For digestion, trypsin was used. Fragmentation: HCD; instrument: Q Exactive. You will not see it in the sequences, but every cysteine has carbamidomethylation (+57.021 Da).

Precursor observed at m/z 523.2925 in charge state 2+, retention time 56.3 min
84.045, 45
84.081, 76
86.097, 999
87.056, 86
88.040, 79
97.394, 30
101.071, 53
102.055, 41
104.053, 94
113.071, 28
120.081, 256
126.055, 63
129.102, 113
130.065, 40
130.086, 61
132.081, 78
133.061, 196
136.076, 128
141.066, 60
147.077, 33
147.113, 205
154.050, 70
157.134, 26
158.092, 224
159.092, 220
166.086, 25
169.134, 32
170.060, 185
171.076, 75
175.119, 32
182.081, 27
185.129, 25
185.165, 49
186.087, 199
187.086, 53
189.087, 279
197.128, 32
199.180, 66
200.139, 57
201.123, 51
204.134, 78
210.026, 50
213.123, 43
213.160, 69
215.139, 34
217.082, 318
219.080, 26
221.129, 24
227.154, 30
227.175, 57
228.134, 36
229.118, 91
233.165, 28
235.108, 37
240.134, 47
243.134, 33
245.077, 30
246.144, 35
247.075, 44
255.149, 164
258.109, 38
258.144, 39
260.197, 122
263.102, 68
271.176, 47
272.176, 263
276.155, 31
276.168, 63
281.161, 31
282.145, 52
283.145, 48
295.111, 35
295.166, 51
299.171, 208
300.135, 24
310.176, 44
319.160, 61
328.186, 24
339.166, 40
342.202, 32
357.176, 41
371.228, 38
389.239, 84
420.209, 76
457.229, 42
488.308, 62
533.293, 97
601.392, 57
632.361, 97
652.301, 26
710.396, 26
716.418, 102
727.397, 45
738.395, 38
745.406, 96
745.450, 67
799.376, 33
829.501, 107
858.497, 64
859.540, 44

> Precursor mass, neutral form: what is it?
The value is 1044.570 Da, the product of (m/z − 1.00728) and 2.

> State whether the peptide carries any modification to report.
No reportable modification.

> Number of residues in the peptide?
Residue count: 9.

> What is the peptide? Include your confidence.
SEIDLVEIK
Conf.: very strong

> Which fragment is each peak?
- immonium L/I, 86.097
- b2, 217.082
- a2, 189.087
- y1, 147.113
- y2, 260.197
- y1-H2O, 129.102
- y7, 829.501
- y6, 716.418
- y3, 389.239
- immonium D, 88.040
- immonium K-NH3, 84.081
- y4, 488.308
- y1-NH3, 130.086
- y5, 601.392
- immonium E-H2O, 84.045
- internal DLVE, 457.229
- immonium E, 102.055
- y3-H2O, 371.228
- internal IDL, 342.202
- internal DLV, 328.186

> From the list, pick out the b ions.
b2.

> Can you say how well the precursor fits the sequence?
Theory gives m/z 523.2924; the error is then +0.1 ppm.

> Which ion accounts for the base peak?
The peak at m/z 86.097 is immonium L/I: the immonium ion of leucine or isoleucine.